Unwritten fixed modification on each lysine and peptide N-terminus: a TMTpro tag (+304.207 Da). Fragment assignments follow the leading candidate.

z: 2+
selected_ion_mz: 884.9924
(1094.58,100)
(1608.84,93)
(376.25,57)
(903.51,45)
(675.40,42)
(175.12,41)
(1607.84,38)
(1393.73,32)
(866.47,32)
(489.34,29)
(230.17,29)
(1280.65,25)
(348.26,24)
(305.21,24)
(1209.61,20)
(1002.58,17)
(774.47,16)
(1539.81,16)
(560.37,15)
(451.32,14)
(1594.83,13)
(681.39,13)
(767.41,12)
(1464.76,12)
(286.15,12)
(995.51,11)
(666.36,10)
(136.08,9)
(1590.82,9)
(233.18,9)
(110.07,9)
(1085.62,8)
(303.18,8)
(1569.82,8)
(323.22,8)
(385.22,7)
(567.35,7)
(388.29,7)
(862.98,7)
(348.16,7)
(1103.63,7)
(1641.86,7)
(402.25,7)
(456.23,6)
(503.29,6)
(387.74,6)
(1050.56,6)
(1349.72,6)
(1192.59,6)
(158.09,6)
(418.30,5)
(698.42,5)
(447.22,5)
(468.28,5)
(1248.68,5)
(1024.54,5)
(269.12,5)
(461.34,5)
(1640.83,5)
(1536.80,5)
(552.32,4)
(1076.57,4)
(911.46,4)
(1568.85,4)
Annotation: 175.12 y1 +R; 303.18 y2 +Q; 402.25 y3 +V; 503.29 y4 +T; 666.36 y5 +Y; 767.41 y6 +T; 866.47 y7 +V; 995.51 y8 +E; 1094.58 y9 +V; 1209.61 y10 +D; 1280.65 y11 +A; 1393.73 y12 +L; 376.25 b1 +A; 489.34 b2 +L; 560.37 b3 +A; 675.40 b4 +D; 774.47 b5 +V; 903.51 b6 +E; 1002.58 b7 +V; 1103.63 b8 +T; 158.09 y1-17; 286.15 y2-17; 385.22 y3-17; 1076.57 y9-18; 1192.59 y10-17; 1085.62 b8-18; 1248.68 b9-18; 1349.72 b10-18; 348.26 a1; 461.34 a2; 136.08 Y immonium; 305.21 whole tag
Candidates, best first:
* ALADVEVTYTVQR: 0.99
PTMs: only the fixed ones | Cleavages seen: 12 of 12 | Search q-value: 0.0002 | Organism: Mus musculus | Neutral mass: 1767.970 Da | Residues the ladder does not order: none

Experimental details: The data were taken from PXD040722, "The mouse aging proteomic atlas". The sample was prepared from Mus musculus. Tissue pulverised in liquid nitrogen; whole-tissue lysate in Laemmli buffer or low-soluble fraction after SDS/water washes; S-Trap trypsin digestion, TMT16plex labelling, high-pH RP fractionation; nano-LC C18 on Orbitrap Fusion Lumos, positive DDA. Conditions of this sample: strain: C57BL/6J; genotype: wild type; mixed in run: ages 6, 15, 24 and 30 months. The peptides result from digestion with trypsin. Spectrometer: Orbitrap Fusion Lumos.